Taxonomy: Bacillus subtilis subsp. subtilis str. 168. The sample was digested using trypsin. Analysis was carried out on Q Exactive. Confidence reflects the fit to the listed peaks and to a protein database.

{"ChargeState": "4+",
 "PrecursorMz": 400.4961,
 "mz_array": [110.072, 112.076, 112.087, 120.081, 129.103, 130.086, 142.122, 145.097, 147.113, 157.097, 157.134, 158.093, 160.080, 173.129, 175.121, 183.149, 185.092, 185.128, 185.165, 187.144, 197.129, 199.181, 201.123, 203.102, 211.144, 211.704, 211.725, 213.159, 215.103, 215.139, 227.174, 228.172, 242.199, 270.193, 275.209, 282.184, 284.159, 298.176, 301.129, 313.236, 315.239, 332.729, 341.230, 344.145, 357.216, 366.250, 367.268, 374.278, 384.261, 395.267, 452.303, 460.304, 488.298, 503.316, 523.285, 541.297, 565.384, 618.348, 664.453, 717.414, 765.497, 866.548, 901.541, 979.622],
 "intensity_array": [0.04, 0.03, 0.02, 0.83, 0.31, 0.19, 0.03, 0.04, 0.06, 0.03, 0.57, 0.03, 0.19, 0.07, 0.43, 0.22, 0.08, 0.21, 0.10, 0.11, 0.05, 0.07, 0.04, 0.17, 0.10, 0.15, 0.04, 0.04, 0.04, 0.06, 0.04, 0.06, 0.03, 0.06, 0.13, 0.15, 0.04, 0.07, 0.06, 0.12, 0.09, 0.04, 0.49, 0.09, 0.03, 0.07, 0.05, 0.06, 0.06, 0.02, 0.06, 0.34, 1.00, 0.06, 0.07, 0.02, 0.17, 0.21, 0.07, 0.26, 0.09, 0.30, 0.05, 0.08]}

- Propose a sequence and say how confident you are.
    RLAFPLAIVDEVKK - 99%

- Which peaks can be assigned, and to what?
  112.09 = imm(R-NH3); 120.08 = imm(F); 129.10 = y1-H2O+; 130.09 = y1-NH3+; 147.11 = y1+; 157.13 = internal-LA-CO; 183.15 = internal-PL-CO; 185.13 = internal-LA; 185.17 = internal-IV-CO; 211.14 = internal-PL; 213.16 = internal-IV; 215.10 = internal-VD; 228.17 = internal-VK; 242.20 = a2+; 270.19 = b2+; 275.21 = y2+; 282.18 = internal-PLA; 313.24 = a3+; 341.23 = b3+; 344.15 = internal-VDE; 357.22 = internal-EVK; 374.28 = y3+; 395.27 = internal-PLAI; 460.30 = a4+; 488.30 = b4+; 503.32 = y4+; 618.35 = y5+; 717.41 = y6+; 901.54 = y8+

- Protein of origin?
  Probable NADH-dependent flavin oxidoreductase YqiG (yqiG, P54524), residues 198 to 211.

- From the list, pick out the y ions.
  y1, y2, y3, y4, y5, y6 and y8.